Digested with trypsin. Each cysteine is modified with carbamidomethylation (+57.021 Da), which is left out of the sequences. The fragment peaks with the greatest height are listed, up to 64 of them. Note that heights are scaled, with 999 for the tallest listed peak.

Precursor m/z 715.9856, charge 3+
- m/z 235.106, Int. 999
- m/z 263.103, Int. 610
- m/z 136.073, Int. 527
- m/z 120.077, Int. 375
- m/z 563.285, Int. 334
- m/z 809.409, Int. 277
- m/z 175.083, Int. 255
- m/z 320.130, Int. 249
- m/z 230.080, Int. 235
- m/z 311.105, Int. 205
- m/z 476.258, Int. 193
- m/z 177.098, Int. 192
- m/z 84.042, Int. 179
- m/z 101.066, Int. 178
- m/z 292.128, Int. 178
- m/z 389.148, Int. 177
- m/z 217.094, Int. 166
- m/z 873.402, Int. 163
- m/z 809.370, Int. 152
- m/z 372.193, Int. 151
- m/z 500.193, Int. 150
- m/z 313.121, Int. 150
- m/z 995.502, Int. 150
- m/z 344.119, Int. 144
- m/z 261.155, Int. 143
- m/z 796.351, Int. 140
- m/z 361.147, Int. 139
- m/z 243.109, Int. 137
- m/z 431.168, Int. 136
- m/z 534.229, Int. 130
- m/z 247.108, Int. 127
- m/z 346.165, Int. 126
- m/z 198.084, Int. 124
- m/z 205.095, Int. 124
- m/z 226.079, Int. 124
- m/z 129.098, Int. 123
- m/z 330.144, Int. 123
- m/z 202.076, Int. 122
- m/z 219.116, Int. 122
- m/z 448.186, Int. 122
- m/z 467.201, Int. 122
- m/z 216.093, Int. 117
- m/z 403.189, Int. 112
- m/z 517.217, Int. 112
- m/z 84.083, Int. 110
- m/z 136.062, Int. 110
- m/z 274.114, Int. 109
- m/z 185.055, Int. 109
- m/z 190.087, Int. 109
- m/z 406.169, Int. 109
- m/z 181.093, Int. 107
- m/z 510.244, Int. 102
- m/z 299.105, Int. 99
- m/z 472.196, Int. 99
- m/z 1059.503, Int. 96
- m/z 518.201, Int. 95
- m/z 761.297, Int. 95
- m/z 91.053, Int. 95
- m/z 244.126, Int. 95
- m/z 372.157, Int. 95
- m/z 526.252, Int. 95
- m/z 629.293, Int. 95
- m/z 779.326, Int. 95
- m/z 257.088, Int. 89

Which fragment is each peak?
a2 235.11
b2 263.10
y5 563.29
b3 320.13
y4 476.26
a3 292.13
y7 873.40
y3-NH3 372.19
y9-CH4SO 995.50
y2 261.16
b7 796.35
int(SNQ) 330.14
b4 467.20
imm(K-NH3) 84.08
y9 1059.50
y2-NH3 244.13
b7-NH3 779.33

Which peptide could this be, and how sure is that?
DFGFSNQYQSVYM(+15.99)SSQNK, probability 99%

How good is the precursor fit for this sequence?
The error is +11.2 ppm, given a calculated m/z of 715.9776.

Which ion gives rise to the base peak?
The signal at m/z 235.106 corresponds to a2, namely the first 2 residues (DF), charge 1+, minus CO.

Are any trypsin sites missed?
No missed cleavages.